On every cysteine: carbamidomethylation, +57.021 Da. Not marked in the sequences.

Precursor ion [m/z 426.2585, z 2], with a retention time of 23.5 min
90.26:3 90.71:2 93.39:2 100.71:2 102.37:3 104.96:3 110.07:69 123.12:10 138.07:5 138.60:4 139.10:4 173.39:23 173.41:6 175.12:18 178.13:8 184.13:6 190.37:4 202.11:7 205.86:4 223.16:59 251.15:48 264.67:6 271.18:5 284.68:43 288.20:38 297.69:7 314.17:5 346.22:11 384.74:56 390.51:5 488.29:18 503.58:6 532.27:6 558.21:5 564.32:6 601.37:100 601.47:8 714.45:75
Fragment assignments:
y1: 175.12
y2: 288.20
y4: 488.29
y5: 601.37
y6: 714.45
b2: 251.15
b5: 564.32
y2-NH3: 271.18
b3-H2O: 346.22
a2: 223.16
int(LAE): 314.17
imm. H: 110.07
Candidates, best first:
1) HLLAELR (99%)
Modifications: none
Chemical formula: C38H66N12O10
Theoretical neutral mass: 850.5025 Da
Error: -0.0 ppm
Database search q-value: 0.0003
From protein: 2-hydroxy-6-oxononadienedioate/2-hydroxy-6-oxononatrienedioate hydrolase (mhpC1, A0A0D8FV98)
Residues: 151-157
Organism: Ferrimicrobium acidiphilum
Observed mass: 850.502 Da
Residues whose order the peaks leave open: A4-E5

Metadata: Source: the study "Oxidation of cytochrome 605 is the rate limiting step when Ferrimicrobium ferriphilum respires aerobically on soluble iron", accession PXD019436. The sample material stems from Ferrimicrobium acidiphilum DSM 19497. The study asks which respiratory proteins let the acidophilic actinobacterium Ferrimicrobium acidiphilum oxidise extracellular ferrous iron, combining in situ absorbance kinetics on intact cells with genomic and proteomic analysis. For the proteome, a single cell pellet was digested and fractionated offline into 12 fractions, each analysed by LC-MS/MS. Sample conditions: run type: fraction series; strain: DSM 19497; material: cells; fraction: basic reverse phase fraction 09. Protease: trypsin. Which instrument and fragmentation? Orbitrap Fusion and HCD.